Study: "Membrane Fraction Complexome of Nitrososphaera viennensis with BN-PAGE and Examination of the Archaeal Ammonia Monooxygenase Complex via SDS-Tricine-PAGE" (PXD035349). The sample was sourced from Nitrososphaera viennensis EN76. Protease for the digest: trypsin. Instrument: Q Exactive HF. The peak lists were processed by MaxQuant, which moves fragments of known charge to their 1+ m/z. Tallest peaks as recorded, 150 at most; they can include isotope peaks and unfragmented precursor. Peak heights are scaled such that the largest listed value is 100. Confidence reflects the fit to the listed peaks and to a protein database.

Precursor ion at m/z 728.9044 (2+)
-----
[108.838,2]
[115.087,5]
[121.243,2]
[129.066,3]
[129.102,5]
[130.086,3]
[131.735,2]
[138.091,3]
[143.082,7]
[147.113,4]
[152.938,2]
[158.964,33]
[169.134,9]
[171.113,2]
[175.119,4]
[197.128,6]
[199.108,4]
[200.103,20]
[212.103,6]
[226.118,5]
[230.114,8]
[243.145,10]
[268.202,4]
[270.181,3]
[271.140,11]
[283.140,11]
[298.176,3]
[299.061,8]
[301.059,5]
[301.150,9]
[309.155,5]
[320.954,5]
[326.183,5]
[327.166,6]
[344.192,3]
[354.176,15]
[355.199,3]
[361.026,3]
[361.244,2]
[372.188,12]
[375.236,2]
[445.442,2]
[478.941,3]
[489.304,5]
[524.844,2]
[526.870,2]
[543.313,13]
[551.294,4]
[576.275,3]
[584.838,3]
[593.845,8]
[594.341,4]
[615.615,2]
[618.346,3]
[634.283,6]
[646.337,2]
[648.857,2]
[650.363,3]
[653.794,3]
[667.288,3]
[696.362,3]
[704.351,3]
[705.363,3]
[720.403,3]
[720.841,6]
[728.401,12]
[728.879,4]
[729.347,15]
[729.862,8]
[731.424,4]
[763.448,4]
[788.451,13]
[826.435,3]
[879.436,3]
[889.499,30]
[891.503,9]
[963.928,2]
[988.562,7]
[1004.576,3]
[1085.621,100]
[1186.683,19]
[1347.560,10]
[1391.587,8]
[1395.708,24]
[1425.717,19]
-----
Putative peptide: AAGATPVTGLEQTLK (very strong, 99%)
PTMs: none; Source protein: Uncharacterized protein (NVIE_1457, A0A060HQ44); Residues the ladder does not order: T13-L14
Marked peaks: a2 (115.087), internal AG (129.066), y1-H2O (129.102), y1-NH3 (130.086), b2 (143.082), y1 (147.113), internal PV-CO (169.134), internal GL (171.113), internal PV (197.128), internal TP (199.108), b3 (200.103), internal QT-H2O (212.103), internal QT (230.114), a4 (243.145), b4 (271.140), internal TPV (298.176), internal AGAT (301.150), internal GATP (327.166), a5 (344.192), b5-H2O (354.176), internal PVTG (355.199), y3 (361.244), b5 (372.188), y4 (489.304), y10++ (543.313), y11-H2O++ (584.838), y5 (618.346), y13-H2O++ (648.857), y6 (731.424), y7 (788.451), y8 (889.499), y9 (988.562), y10 (1085.621)